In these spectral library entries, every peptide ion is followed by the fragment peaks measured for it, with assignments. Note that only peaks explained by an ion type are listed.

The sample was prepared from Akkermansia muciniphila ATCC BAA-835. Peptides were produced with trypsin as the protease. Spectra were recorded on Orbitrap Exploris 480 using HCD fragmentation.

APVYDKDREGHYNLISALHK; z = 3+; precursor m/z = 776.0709
110.071 741 imm H
129.102 214 y1-H2O
141.102 346 a2
147.113 203 y1
169.097 537 b2
266.161 193 y2-H2O
268.165 263 b3
284.172 454 y2
555.326 186 y5
634.804 266 b11 2+
668.411 189 y6
716.336 224 b12 2+
720.038 177 y18 3+
752.390 999 y19 3+
769.415 163 y13 2+
770.068 788 p-H2O 3+
773.357 218 b13 2+
829.901 275 b14 2+
886.441 247 b15 2+
890.980 309 y15 2+
895.538 206 y8
929.960 167 b16 2+
948.490 410 y16 2+
956.471 228 b17-H2O 2+
965.475 458 b17 2+
1022.019 707 b18 2+
1030.024 967 y17 2+
1058.599 160 y9
1079.561 550 y18 2+
Confidence in the match: confident, 99%

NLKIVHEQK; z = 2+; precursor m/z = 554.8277
110.071 84 imm H
129.102 999 y1-H2O
147.113 90 y1
200.139 570 a2
228.134 110 b2
257.160 69 y2-H2O
258.143 90 y2-NH3
275.171 93 y2
386.203 87 y3-H2O
404.213 69 y3
441.263 239 y7 2+
469.314 106 b4
481.775 61 b8 2+
497.806 108 y8 2+
541.273 212 y4
546.308 240 p-NH3 2+
568.382 52 b5
640.341 279 y5
705.443 67 b6
735.415 69 y6-H2O
753.425 498 y6
834.484 93 b7
881.521 452 y7
Confidence in the match: confident, 99%

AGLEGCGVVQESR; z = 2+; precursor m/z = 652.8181
143.118 62 internal GL-CO
171.113 58 internal GL
175.119 233 y1
242.150 195 b3
243.132 83 internal LE
262.150 103 y2
343.200 60 a4
371.193 57 b4
391.194 81 y3
519.251 225 y4
618.320 440 y5
717.391 91 y6
774.410 358 y7
877.419 256 y8
934.442 999 y9
1045.473 112 y10-H2O
1063.483 488 y10
Confidence in the match: confident, 99%